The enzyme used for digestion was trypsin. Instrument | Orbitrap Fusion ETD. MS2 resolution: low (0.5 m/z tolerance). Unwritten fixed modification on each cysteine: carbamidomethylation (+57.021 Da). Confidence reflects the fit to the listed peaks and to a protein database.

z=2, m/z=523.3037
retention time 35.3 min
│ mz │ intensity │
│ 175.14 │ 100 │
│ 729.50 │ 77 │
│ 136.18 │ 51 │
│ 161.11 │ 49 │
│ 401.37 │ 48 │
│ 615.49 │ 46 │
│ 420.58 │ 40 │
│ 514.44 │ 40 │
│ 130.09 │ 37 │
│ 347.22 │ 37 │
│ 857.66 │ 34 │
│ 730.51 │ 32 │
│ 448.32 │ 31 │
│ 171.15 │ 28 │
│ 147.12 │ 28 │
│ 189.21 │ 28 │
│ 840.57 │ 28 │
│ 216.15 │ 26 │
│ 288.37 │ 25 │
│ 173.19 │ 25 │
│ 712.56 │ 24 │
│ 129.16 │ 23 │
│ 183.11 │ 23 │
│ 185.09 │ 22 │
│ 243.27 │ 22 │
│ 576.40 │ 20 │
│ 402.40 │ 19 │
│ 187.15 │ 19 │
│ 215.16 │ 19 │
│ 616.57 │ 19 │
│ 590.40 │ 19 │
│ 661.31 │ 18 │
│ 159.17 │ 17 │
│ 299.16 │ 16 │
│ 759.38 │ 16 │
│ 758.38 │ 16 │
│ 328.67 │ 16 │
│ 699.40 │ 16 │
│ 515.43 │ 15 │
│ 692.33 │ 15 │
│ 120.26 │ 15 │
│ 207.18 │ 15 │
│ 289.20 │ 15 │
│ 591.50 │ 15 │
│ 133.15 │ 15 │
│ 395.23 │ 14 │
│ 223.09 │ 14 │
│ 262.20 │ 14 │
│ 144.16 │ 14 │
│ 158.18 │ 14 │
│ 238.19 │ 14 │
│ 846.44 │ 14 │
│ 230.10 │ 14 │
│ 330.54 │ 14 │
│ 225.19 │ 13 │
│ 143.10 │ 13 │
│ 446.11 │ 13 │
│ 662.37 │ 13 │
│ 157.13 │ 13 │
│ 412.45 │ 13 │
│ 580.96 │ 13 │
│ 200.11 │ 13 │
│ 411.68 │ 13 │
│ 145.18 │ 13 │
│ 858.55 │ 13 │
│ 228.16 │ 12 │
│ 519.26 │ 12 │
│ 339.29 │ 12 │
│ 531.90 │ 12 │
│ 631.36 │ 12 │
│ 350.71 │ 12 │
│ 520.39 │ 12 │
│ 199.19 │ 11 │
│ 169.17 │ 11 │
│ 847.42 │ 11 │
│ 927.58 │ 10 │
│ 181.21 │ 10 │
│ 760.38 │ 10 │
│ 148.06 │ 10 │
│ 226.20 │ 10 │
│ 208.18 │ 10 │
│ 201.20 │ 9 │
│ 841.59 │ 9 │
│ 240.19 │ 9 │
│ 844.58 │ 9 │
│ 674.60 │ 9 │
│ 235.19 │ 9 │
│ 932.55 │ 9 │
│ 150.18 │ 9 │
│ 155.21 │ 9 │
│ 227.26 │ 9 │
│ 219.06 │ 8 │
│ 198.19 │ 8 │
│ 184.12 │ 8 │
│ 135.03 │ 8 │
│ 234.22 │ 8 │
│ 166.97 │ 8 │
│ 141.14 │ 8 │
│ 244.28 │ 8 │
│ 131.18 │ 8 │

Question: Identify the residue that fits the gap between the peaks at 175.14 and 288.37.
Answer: The peaks are 113.23 apart, matching leucine or isoleucine (L/I) with residue mass 113.08.

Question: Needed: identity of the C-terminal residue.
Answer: The residue is arginine (R).

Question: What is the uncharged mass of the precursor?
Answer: 1044.593 Da, i.e. (m/z − 1.00728) × 2.

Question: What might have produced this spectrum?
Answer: TSQNTIILR (99%)

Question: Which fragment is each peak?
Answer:
mz,ion
175.14,y1
729.50,y6
161.11,a2
401.37,y3
615.49,y5
857.66,y7
730.51,y6 isotope
171.15,b2-H2O
189.21,b2
840.57,y7-NH3
288.37,y2
616.57,y5 isotope
299.16,b3-H2O
758.38,b7
158.18,y1-NH3
157.13,y1-H2O
858.55,y7 isotope
927.58,y8-NH3
841.59,y7-NH3 isotope

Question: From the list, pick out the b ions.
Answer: b2 and b7.

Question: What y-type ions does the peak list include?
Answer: y1, y2, y3, y5, y6 and y7.

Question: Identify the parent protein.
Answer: RagB/SusD domain protein (NU08_4553, A0A1G5JT13, Flavobacterium anhuiense), residues 368 to 376.